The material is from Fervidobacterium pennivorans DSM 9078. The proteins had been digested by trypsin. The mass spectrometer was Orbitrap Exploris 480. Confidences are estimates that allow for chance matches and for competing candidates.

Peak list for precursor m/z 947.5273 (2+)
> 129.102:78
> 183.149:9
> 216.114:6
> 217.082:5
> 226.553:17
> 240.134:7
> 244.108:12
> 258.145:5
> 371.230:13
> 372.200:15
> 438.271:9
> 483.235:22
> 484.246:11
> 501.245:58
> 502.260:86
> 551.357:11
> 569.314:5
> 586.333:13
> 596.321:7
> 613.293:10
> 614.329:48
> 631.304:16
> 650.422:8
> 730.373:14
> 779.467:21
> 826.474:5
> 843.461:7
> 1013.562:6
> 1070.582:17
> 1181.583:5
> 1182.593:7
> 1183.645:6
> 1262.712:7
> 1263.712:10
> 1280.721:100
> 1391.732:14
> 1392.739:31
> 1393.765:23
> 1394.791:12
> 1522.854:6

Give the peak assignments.
502.260 -> y5+ | 631.304 -> y6+ | 730.373 -> y7+ | 843.461 -> y8+ | 1013.562 -> y10+ | 1070.582 -> y11+ | 1280.721 -> y13+ | 1522.854 -> y15+ | 244.108 -> b2+ | 372.200 -> b3+ | 501.245 -> b4+ | 614.329 -> b5+ | 129.102 -> y1-H2O+ | 484.246 -> y5-H2O+ | 613.293 -> y6-H2O+ | 1262.712 -> y13-H2O+ | 483.235 -> b4-H2O+ | 596.321 -> b5-H2O+ | 216.114 -> a2+ | 586.333 -> a5+ | 240.134 -> internal-KE-H2O | 258.145 -> internal-KE | 371.230 -> internal-KEI | 438.271 -> internal-PIGGL | 551.357 -> internal-PIGGLI | 1263.712 -> y13-H2O+ iso1

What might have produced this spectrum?
GWKEIPIGGLIVEPGNSK, almost certain

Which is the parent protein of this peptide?
2-oxoacid:acceptor oxidoreductase, delta subunit, pyruvate/2-ketoisovalerate family (Ferpe_1202, H9UCP7), residues 6 to 23.

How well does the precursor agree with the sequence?
The error is +2.1 ppm, given a calculated m/z of 947.5253.